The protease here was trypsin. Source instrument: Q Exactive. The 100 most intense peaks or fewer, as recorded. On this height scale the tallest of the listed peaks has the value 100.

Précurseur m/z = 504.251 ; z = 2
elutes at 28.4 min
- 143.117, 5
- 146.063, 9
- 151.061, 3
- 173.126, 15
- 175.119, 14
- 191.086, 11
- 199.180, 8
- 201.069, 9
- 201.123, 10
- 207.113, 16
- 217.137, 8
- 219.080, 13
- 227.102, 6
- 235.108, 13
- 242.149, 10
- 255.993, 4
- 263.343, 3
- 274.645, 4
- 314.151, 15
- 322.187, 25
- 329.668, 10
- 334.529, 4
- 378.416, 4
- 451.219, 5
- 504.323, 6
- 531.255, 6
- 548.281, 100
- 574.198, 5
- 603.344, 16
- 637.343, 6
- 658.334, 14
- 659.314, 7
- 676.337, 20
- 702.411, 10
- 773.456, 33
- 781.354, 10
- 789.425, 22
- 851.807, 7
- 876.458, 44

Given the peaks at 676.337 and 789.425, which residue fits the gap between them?
Gap: 113.088 | Match: leucine or isoleucine (L/I) | Residue mass: 113.084

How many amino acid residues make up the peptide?
8 residues in total.

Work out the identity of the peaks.
175.119 = y1, 322.187 = y2, 548.281 = y4, 274.645 = y4²⁺, 676.337 = y5, 789.425 = y6, 876.458 = y7, 219.080 = b2, 531.255 = y4-NH3, 658.334 = y5-H2O, 659.314 = y5-NH3, 329.668 = y5-H2O²⁺, 201.069 = b2-H2O, 314.151 = b3-H2O, 191.086 = a2, 201.123 = internal SL, 227.102 = internal PE, 242.149 = internal LQ

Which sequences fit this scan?
MSLQPEFR
Match confidence: secure, 99%

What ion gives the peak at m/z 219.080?
The ion observed at m/z 219.080 is b2. It represents the first 2 residues (MS), charge 1+.

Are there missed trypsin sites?
Zero missed sites.

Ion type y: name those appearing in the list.
y1, y2, y4, y5, y6 and y7.